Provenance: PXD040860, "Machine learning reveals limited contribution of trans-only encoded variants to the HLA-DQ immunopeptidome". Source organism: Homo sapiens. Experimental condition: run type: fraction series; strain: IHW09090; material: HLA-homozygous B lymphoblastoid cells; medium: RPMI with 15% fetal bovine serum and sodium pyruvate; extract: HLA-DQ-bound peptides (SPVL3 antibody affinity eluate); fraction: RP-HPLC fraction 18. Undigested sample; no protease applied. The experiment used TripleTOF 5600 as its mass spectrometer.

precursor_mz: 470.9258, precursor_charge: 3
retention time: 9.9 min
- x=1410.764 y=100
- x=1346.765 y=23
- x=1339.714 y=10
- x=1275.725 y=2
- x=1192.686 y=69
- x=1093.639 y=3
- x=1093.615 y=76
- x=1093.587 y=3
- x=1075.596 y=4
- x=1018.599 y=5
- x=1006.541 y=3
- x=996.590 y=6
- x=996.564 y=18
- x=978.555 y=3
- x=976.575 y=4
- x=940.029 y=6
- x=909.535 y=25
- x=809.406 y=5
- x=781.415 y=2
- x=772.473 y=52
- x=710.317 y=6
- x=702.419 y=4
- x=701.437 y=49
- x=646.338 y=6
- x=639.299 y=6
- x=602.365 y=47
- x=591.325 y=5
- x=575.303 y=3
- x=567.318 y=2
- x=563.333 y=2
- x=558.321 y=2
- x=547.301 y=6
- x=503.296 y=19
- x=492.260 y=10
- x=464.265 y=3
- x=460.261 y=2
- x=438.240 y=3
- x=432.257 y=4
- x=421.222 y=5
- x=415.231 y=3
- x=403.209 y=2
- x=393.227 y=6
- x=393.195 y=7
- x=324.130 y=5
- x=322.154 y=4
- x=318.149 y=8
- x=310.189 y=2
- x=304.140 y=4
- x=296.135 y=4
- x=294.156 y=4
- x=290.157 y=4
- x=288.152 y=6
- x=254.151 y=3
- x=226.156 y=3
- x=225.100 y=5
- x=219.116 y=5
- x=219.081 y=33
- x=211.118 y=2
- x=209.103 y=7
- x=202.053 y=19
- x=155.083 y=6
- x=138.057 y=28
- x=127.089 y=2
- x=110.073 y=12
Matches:
1) AM[Oxidation]VPSHAVVARTVG (confidence 99%)
Monoisotopic mass: 1409.7449 Da
Share of listed intensity explained: 79%
Backbone bonds with an ion: 10 of 13
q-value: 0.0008
Taxon: Bos taurus
Precursor neutral mass: 1409.756 Da
Explained peaks: imm H 110.073, b2-CH4SO 155.083, int HA 209.103, b2 219.081, int SH 225.100, b3-CH4SO 254.151, a3 290.157, int SHA 296.135, int PSH-H2O 304.140, b3 318.149, int PSH 322.154, y4-NH3 415.231, int VPSH 421.222, y4 432.257, b5-CH4SO 438.240, int PSHAV 492.260, y5 503.296, y11²⁺ 547.301, int PSHAVV 591.325, y6 602.365, b6 639.299, b7-CH4SO 646.338, y7 701.437, b7 710.317, y8 772.473, b8 809.406, y9 909.535, y10-H2O 978.555, y10 996.564, y11-H2O 1075.596, y11 1093.615, y12 1192.686, y13-CH4SO 1275.725, y13 1339.714, precursor 1410.764